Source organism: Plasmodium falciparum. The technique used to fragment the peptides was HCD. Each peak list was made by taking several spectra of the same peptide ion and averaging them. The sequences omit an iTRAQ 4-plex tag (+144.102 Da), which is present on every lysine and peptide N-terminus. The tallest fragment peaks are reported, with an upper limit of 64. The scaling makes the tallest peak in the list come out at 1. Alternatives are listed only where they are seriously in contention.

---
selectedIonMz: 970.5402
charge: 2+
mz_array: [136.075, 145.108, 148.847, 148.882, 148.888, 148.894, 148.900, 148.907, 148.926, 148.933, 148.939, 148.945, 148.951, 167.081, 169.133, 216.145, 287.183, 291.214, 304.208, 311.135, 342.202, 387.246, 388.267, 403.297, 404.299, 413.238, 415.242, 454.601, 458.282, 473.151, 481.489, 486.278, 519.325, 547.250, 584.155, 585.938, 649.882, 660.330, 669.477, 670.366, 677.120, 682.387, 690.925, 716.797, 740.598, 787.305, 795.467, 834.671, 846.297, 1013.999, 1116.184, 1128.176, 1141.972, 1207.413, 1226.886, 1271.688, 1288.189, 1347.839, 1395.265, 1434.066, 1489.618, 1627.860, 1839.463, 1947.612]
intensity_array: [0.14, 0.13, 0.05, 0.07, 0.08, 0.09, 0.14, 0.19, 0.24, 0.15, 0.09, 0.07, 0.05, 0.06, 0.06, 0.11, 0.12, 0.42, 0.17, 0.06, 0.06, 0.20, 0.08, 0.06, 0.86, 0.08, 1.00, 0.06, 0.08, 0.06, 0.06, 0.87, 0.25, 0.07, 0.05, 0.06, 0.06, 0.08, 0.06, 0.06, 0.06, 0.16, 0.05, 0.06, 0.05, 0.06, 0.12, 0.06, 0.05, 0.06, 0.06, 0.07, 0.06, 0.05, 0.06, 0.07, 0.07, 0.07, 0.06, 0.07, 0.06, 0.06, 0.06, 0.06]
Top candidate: AAQAPSSFQLLYDLK
Confidence: confident
Formula: C84[13C]6H142N20[15N]2O25
Monoisotopic mass: 1939.0658 Da
Explained intensity: 57%
Order not fixed by the main ion series: P5-S6, S7-L10
Peak identities: 415.24 -> b3; 486.28 -> b4; 404.30 -> y2; 291.21 -> y1; 519.33 -> y3; 387.25 -> a3; 682.39 -> y4; 136.08 -> imm. Y; 145.11 -> intact tag; 795.47 -> y5; 287.18 -> b2; 216.15 -> b1; 458.28 -> a4; 660.33 -> int PSSFQL; 547.25 -> int PSSFQ; 670.37 -> b6